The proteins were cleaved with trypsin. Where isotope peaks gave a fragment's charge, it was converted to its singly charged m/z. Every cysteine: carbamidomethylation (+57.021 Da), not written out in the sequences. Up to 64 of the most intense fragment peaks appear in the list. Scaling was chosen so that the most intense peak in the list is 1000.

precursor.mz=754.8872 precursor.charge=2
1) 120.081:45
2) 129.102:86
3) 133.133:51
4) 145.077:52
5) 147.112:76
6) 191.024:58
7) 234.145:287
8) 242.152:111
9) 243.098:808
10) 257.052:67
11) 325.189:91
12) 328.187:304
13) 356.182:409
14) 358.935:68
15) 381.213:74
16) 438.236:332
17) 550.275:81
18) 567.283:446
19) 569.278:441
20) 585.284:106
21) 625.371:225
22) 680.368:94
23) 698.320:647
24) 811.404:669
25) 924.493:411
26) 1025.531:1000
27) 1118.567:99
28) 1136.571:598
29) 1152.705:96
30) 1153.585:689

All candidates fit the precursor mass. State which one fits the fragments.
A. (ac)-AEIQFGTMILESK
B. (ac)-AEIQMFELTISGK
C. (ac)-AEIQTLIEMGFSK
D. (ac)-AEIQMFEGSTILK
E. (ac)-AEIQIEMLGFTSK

Option C: (ac)-AEIQTLIEMGFSK. b and y ions with a match: 6 for A, 5 for B, 13 for C, 5 for D and 6 for E.

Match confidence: 0.99
Fragment annotation: 147.112: y1, 234.145: y2, 381.213: y3, 438.236: y4, 569.278: y5, 698.320: y6, 811.404: y7, 924.493: y8, 1025.531: y9, 1153.585: y10, 243.098: b2, 356.182: b3, 585.284: b5, 129.102: y1-H2O, 1136.571: y10-NH3, 567.283: b5-H2O, 680.368: b6-H2O, 328.187: a3, 242.152: int IQ, 120.081: imm(F)